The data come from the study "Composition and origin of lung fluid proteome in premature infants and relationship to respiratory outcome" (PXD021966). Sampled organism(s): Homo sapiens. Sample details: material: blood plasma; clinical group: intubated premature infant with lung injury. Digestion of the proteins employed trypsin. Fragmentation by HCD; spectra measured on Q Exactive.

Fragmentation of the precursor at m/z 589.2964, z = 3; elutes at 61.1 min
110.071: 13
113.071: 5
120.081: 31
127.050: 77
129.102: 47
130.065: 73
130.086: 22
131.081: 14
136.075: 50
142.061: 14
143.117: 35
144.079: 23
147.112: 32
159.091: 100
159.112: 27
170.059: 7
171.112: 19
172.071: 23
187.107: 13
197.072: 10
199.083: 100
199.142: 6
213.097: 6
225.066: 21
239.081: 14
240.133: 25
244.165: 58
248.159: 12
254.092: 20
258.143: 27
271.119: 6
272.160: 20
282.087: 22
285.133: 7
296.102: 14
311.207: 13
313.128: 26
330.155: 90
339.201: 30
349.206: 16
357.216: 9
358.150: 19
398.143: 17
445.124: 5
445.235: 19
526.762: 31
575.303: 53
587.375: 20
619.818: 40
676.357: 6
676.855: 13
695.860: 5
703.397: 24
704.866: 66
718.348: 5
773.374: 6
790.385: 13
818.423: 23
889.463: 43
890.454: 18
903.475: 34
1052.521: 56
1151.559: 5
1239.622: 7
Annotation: y1 +K at 147.112 | y2 +T at 248.159 | y3 +T at 349.206 | y5 +PE at 575.303 | y6 +K at 703.397 | y7 +D at 818.423 | y8 +A at 889.463 | y8(2+) at 445.235 | y9 +Y at 1052.521 | y9(2+) at 526.762 | y11(2+) +SV at 619.818 | y12(2+) +L at 676.357 | y13(2+) +G at 704.866 | b1 +[Carbamidomethyl]-N at 172.071 | b2 +W at 358.150 | y1-H2O at 129.102 | y1-NH3 at 130.086 | y13-H2O(2+) at 695.860 | b3-NH3 at 398.143 | a1 at 144.079 | a2 at 330.155 | int. GL-CO at 143.117 | int. SV-CO at 159.112 | int. GL at 171.112 | int. SV at 187.107 | int. GLS-H2O at 240.133 | int. GLS at 258.143 | imm. Y at 136.075 | imm. W at 159.091
Best hit: [Carbamidomethyl]-NWGLSVYADKPETTK, probability 80%; alternatively another sequence or form, probability 20%